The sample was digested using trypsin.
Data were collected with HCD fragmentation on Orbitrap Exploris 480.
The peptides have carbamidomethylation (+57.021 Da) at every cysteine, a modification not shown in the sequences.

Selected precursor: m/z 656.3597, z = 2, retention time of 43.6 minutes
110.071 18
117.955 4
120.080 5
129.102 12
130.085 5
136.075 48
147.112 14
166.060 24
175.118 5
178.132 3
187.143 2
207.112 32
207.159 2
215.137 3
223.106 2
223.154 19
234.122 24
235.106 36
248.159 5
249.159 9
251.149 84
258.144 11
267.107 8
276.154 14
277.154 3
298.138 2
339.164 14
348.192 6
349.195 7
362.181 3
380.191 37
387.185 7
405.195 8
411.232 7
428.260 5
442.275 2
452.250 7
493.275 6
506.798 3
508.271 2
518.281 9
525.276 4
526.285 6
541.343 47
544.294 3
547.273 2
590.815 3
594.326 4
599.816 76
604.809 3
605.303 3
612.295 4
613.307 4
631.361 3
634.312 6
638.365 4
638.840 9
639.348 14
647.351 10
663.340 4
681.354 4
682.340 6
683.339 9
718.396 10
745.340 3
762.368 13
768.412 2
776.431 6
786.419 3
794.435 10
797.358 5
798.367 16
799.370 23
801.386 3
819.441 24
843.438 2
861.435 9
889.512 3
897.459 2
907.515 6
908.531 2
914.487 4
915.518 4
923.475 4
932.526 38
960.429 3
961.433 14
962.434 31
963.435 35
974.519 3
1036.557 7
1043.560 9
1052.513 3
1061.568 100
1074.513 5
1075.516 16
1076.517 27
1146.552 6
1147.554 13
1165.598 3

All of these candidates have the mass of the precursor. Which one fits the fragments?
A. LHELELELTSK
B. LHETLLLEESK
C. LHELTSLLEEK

Option C. b and y ions matched to peaks: 9 for A, 10 for B and 19 for C.

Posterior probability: 99%
Peak annotations: y1 (147.112), y2 (276.154), y3 (405.195), y4 (518.281), y5 (631.361), y6 (718.396), y7 (819.441), y8 (932.526), y9 (1061.568), y10++ (599.816), b2 (251.149), b3 (380.191), b4 (493.275), b5 (594.326), b6 (681.354), b7 (794.435), b8 (907.515), b9 (1036.557), b10 (1165.598), y1-H2O (129.102), y1-NH3 (130.085), y2-H2O (258.144), y3-H2O (387.185), y9-H2O (1043.560), y10-H2O++ (590.815), b3-H2O (362.181), b6-H2O (663.340), b7-H2O (776.431), b8-H2O (889.512), a2 (223.154), prec-H2O++ (647.351), internal-LT-CO (187.143), internal-LT (215.137), internal-HE (267.107), immonium H (110.071)